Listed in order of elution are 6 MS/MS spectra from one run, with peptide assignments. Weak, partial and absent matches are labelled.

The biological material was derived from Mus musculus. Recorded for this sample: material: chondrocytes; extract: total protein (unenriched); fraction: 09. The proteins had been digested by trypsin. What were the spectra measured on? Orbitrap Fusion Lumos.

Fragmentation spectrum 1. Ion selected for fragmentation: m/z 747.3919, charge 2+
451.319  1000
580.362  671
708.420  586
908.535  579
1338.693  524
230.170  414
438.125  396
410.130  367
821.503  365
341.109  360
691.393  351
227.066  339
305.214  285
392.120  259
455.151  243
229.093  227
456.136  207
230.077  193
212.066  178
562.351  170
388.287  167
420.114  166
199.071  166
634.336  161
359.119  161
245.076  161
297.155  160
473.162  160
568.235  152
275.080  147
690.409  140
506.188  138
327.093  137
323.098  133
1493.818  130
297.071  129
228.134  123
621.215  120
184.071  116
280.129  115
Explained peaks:
mz,ion
227.066,b2-H2O
228.134,int. NL
229.093,int. NN
230.077,int. DN
245.076,b2
305.214,tag ion
341.109,b3-H2O
359.119,b3
451.319,y1
455.151,b4-H2O
456.136,b4-NH3
473.162,b4
562.351,y2-H2O
568.235,b5-H2O
580.362,y2
690.409,y3-H2O
691.393,y3-NH3
708.420,y3
821.503,y4
908.535,y5
Match: EDNNLSLQEK[TMTpro]
Match probability: 0.99
Precursor mass error: -0.1 ppm
From protein: Ras GTPase-activating-like protein IQGAP1 (Iqgap1, Q9JKF1)
Precursor neutral mass: 1492.769 Da
Stretches of unproven order: E1-D2

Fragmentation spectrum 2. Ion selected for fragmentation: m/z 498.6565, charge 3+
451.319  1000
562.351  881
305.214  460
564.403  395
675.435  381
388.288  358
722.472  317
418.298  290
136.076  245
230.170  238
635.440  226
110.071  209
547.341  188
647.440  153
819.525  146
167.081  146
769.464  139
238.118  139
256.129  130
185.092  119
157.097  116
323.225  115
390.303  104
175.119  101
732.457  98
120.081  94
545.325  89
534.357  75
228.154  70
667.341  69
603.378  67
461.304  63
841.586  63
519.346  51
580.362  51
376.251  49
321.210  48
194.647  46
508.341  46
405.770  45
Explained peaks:
mz,ion
157.097,int. PS-CO
167.081,int. PS-H2O
185.092,int. PS
238.118,int. PSA-H2O
256.129,int. PSA
305.214,tag ion
451.319,y1
534.357,a2
545.325,b2-NH3
562.351,b2
564.403,y2
635.440,y3
647.440,a3
675.435,b3
722.472,y4
819.525,y5
Match: K[TMTpro]ELPSALK[TMTpro]
Match probability: 0.50
Alternative assignments: [TMTpro]-KELPSALK[TMTpro] (prob. 0.45)
From protein: Annexin A2 (Anxa2, P07356)
Precursor neutral mass: 1492.948 Da

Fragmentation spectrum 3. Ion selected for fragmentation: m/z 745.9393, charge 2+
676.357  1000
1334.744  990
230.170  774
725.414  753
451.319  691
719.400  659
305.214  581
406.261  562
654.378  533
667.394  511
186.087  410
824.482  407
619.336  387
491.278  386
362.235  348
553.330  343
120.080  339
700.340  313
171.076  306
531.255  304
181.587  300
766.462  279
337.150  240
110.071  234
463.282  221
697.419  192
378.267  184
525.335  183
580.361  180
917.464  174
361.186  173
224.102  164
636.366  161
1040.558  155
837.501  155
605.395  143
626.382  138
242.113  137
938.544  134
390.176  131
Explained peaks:
mz,ion
120.080,Imm-F
305.214,tag ion
378.267,a1
406.261,b1
451.319,y1
525.335,a2
553.330,b2
580.361,y2
626.382,a3
636.366,b3-H2O
654.378,b3
667.394,y3
697.419,a4
725.414,b4
766.462,y4
824.482,b5
837.501,y5
938.544,y6
1040.558,b7
Match: [TMTpro]-TFTAVSEK[TMTpro]
Match probability: 0.99
Precursor mass error: +0.2 ppm
From protein: Bleomycin hydrolase (Blmh, Q8R016)
Precursor neutral mass: 1489.864 Da
Stretches of unproven order: none

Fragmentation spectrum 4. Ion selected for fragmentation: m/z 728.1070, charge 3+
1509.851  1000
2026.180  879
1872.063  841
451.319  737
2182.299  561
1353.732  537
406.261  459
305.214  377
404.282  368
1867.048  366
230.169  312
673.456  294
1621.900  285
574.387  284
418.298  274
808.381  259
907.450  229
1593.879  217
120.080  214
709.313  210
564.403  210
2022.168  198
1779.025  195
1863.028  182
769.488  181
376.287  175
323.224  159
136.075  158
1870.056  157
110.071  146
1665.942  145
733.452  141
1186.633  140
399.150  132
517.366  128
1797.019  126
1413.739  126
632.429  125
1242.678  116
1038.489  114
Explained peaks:
mz,ion
305.214,tag ion
376.287,a1
404.282,b1
451.319,y1
517.366,b2
574.387,b3
673.456,b4
1186.633,y8
1509.851,y11
1665.942,y13
1779.025,y14
2182.299,parent
Match: [TMTpro]-VLGVPIIVQASQAEK[TMTpro] plus a sodium ion in place of a proton (+21.982 Da), site not determined
Match probability: 0.40
Precursor neutral mass: 2181.299 Da

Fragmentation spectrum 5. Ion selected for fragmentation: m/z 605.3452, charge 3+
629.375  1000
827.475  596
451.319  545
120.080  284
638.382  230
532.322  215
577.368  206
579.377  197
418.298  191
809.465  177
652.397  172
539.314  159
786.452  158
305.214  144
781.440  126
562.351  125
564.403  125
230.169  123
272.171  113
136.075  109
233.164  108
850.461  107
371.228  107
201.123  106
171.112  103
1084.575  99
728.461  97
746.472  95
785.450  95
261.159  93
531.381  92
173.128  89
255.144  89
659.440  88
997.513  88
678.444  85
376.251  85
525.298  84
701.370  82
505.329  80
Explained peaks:
mz,ion
120.080,Imm-F
171.112,int. LG
173.128,a2
201.123,b2
233.164,int. FI-CO
255.144,y2-NH3
261.159,int. FI
272.171,y2
371.228,b4
532.322,y4
629.375,y5
809.465,y7-H2O
827.475,y7
1084.575,y9
Match: VTLGVFIEQPTPFLPR
Match probability: 0.90
Precursor mass error: -0.0 ppm
From protein: Procollagen-lysine,2-oxoglutarate 5-dioxygenase 2 (Plod2, Q9R0B9)
Precursor neutral mass: 1813.014 Da
Stretches of unproven order: V1-T2, L3-G4, V5-I7, E8-Q9, P10-T11, F13-L14, P15-R16

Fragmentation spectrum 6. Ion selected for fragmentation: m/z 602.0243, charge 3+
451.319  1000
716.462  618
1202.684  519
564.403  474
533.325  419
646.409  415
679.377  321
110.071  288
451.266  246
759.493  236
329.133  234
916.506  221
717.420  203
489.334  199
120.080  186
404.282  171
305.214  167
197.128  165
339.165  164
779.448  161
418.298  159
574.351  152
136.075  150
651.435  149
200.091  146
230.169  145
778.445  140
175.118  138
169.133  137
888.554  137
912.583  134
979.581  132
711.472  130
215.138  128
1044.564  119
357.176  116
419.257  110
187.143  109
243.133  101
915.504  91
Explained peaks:
mz,ion
110.071,Imm-H
136.075,Imm-Y
175.118,y1
305.214,tag ion
404.282,b1
451.266,y3
533.325,b2
646.409,b3
679.377,y5
759.493,b4
778.445,y6
779.448,y6+i
915.504,y7
916.506,y7+i
Match: [TMTpro]-VEILQHVIDYIR isolated at M+2
Match probability: 0.99
From protein: DNA-binding protein inhibitor ID-1 (Id1, P20067)
Precursor neutral mass: 1803.051 Da (M+2 peak)
Stretches of unproven order: I8-D9, Y10-I11